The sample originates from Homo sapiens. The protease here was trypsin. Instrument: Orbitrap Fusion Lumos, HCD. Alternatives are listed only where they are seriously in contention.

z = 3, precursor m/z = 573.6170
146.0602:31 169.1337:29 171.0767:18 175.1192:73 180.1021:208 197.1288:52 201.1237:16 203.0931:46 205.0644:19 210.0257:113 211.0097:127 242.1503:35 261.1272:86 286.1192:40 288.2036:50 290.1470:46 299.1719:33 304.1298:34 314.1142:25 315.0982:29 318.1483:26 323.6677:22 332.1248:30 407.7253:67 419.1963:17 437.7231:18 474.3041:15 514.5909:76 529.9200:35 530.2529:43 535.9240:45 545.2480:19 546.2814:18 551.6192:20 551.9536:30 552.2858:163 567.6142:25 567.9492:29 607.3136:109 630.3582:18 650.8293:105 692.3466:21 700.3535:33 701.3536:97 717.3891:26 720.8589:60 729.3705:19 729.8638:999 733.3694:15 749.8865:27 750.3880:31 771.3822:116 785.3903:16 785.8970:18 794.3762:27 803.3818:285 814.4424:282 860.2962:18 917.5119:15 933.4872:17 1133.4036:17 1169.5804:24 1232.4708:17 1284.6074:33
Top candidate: IM[+15.9949]GTSPLQ[+0.9840]IDRAEDR
How sure: fairly high
Also possible: none in contention
PTMs: oxidation on M2 and deamidation on Q8
Calculated monoisotopic mass: 1717.8305 Da
Mass error: -0.8 ppm
Matched intensity: 57%
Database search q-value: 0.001
Measured neutral mass: 1717.829 Da
Peak assignments: 175.1192 -> y1 | 290.1470 -> y2 | 323.6677 -> y5^2 | 437.7231 -> y7^2 | 607.3136 -> y10^2 | 701.3536 -> y12^2 | 729.8638 -> y13^2 | 803.3818 -> y14^2 | 535.9240 -> y14^3 | 261.1272 -> b2 | 318.1483 -> b3 | 419.1963 -> b4 | 650.8293 -> b12^2 | 692.3466 -> y12-H2O^2 | 720.8589 -> y13-H2O^2 | 771.3822 -> y14-CH4SO^2 | 794.3762 -> y14-H2O^2 | 197.1288 -> b2-CH4SO | 552.2858 -> p-CH4SO^3 | 567.6142 -> p-H2O^3 | 205.0644 -> M[+15.9949]G internal | 567.9492 -> p-H2O^3 isotope